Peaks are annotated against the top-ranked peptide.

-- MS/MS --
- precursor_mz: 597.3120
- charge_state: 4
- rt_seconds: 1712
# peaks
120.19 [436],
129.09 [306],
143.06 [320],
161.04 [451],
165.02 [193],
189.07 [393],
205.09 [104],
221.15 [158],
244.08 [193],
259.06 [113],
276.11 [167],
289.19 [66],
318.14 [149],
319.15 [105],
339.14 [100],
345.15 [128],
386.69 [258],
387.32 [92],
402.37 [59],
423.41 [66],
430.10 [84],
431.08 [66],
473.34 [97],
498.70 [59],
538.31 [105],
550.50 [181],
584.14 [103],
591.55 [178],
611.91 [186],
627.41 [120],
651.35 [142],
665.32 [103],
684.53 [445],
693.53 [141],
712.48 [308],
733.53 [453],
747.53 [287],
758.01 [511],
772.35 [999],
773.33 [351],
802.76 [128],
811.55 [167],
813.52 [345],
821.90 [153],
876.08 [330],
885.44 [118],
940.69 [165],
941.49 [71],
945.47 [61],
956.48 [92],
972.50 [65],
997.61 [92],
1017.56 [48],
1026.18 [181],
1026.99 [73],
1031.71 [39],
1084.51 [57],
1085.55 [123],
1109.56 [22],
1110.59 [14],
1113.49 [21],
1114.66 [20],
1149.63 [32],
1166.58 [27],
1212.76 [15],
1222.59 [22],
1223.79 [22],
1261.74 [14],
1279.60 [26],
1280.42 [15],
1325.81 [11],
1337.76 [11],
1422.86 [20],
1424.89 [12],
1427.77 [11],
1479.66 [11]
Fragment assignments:
* 244.08 = y2
* 345.15 = y3
* 772.35 = y7
* 386.69 = y7++
* 885.44 = y8
* 956.48 = y9
* 1084.51 = y10
* 1212.76 = y11
* 1325.81 = y12
* 1422.86 = y13
* 498.70 = y14+++
* 811.55 = y15++
* 876.08 = y16++
* 940.69 = y17++
* 627.41 = y17+++
* 997.61 = y18++
* 665.32 = y18+++
* 1026.18 = y19++
* 684.53 = y19+++
* 733.53 = y20+++
* 189.07 = b2
* 129.09 = y1-H2O
* 318.14 = b3-H2O
* 161.04 = a2
* 747.53 = y14++ or b21+++
* 802.76 = y15-H2O++ or y15-NH3++
* 120.19 = imm. F
* 773.33 = y7 isotope
Suggested sequence: STFGNEEQAPLKQALPSKDTPK [0.99]
Calculated mass: 2385.2176 Da | Share of listed intensity explained: 57% | Bond coverage: 16 of 21 | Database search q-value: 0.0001 | Source protein: Microtubule-associated tumor suppressor candidate 2 homolog (Mtus2, Q3UHD3) | Neutral mass: 2385.219 Da | Order not fixed by the main ion series: S1-T2, P16-D19, P21-K22

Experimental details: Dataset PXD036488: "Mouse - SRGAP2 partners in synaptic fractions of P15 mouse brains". The sample derives from Mus musculus. Sample details: strain: Swiss; material: brain synaptic membrane fraction; time: postnatal day 15; extract: co-immunoprecipitation, on-bead tryptic digest. The digest was prepared with trypsin. Run on Orbitrap Fusion, fragmented with HCD. Fragment m/z values are accurate only to about 0.5.